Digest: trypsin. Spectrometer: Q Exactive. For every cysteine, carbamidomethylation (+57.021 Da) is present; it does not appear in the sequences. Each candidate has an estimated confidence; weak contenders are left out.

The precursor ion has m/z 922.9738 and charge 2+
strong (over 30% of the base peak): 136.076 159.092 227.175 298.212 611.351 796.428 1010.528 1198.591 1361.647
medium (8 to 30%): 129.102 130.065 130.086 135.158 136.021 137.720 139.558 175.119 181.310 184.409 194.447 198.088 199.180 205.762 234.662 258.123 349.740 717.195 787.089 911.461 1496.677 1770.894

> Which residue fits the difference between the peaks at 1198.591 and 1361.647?
The match is tyrosine (Y): gap 163.056, residue mass 163.063.

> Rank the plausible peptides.
LLAWYGMVDGQPPLER (confidence 0.99)

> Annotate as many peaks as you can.
1198.591: y11 | 611.351: y5 | 159.092: imm(W) | 1361.647: y12 | 796.428: y7 | 1010.528: y9 | 298.212: b3 | 136.076: imm(Y) | 227.175: b2 | 175.119: y1 | 911.461: y8 | 199.180: a2 | 258.123: AW internal

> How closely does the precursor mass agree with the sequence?
Expected m/z 922.9718; deviation +2.1 ppm.

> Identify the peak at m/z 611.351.
It is y5 at m/z 611.351: the last 5 residues (PPLER), charge 1+.

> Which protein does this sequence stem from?
ubiquitinyl hydrolase 1 (usp11, A0A8C4IGT3), residues 166 to 181.